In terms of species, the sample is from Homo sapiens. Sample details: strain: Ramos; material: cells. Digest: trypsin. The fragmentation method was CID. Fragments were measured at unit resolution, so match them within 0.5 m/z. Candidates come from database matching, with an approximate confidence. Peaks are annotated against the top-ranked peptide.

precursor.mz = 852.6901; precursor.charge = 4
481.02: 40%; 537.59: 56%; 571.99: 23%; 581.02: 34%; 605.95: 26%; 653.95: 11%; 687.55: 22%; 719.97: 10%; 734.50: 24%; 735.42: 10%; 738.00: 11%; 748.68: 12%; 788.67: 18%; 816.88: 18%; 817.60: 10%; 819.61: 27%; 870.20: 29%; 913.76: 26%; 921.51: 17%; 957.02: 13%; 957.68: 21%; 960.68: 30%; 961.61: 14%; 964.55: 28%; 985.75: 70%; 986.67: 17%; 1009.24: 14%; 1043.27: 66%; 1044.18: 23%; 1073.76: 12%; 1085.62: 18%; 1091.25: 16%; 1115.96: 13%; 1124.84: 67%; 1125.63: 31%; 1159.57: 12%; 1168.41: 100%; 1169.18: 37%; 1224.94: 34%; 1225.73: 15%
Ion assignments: b7++ at 481.02, b9++ at 581.02, y7++ at 605.95, y8++ at 687.55, b5 at 734.50, b5 iso1 at 735.42, y9++ at 738.00, b12++ at 748.68, y10++ at 788.67, y18+++ at 816.88, y11++ at 870.20, y12++ at 913.76, y13++ at 957.02, b7 at 960.68, b7 iso1 at 961.61, y14++ at 985.75, b17-H2O++ at 1009.24, y15++ at 1043.27, b8 at 1073.76, y16++ at 1124.84, y17++ at 1168.41, y18++ at 1224.94
Assignment: [TMTpro]-LSDGGLLLSYDGSSYTTYMK[TMTpro]EEVDR, probability 99%
Chemical formula: C137[13C]14H237N31[15N]4O51S
Precursor mass error: +6.3 ppm
Backbone bonds with an ion: 13 of 24
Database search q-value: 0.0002
Organism: Homo sapiens
Measured neutral mass: 3406.731 Da